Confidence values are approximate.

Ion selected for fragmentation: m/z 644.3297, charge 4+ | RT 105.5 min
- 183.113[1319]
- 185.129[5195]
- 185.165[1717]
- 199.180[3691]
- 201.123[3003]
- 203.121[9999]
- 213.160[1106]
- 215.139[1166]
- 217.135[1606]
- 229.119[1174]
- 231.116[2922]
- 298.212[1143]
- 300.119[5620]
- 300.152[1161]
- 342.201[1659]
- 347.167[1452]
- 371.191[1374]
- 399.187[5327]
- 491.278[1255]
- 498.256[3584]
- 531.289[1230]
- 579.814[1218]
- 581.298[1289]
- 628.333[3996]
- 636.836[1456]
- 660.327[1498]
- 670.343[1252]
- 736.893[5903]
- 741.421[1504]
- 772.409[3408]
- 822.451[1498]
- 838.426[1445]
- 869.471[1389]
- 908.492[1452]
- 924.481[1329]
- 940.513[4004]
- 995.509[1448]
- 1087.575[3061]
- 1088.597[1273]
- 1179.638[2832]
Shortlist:
- VMPSDVVTAMASLNAFAQLHGMKR (highly likely)
Chemical formula: C111H184N32O32S3 | Precursor mass error: -0.8 ppm | Bond coverage: 11 of 23 | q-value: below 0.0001 | Protein: STAS/SEC14 domain-containing protein (MXAN_6351, Q1CYP8) | Protein positions: 56-79 | Neutral mass: 2573.290 Da | Stretches of unproven order: V1-M2, P3-M10, S12-L13, G21-R24
Annotated peaks: a2 (203.121) | y13^2 (736.893) | internal PSD (300.119) | internal PSDV (399.187) | y8 (940.513) | y5 (628.333) | internal PSDVV (498.256) | y14^2 (772.409) | y9 (1087.575) | internal VT (201.123) | b2 (231.116) | y6 (741.421) | y11^2 (636.836) | y7 (869.471) | internal VT-H2O (183.113) | y4 (491.278) | y10^2 (579.814)

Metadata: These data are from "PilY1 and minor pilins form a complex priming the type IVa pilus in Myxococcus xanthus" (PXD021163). Organism: Myxococcus xanthus DK 1622. The sample: strain: DK1622 derivative. Digested with trypsin. Acquired on Q Exactive.